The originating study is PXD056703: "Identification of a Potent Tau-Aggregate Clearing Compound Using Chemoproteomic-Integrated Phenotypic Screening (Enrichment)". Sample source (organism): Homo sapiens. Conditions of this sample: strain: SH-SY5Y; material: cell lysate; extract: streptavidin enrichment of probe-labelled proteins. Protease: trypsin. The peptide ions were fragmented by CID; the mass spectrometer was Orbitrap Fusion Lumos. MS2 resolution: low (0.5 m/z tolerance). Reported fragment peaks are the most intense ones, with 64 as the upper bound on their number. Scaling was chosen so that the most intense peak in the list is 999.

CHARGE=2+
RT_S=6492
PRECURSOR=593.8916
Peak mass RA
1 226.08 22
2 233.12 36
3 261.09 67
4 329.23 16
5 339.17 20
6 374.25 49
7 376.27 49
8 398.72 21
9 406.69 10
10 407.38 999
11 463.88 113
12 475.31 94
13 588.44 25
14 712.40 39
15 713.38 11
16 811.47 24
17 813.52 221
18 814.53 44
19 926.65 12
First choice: FIIPQIVK[TMT6plex], 99%
Molecular formula: C56[13C]4H100N11[15N]O12 | Error: -0.1 ppm | Explained intensity: 95% | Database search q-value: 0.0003 | Source protein: L-lactate dehydrogenase B chain (LDHB, P07195)
Fragment annotation: {"407.38": "y5++", "813.52": "y5", "463.88": "y6++", "475.31": "y2", "261.09": "b2", "376.27": "y1", "374.25": "b3", "814.53": "y5 isotope", "712.40": "b6", "233.12": "a2", "588.44": "y3", "811.47": "b7", "926.65": "y6", "713.38": "b6 isotope"}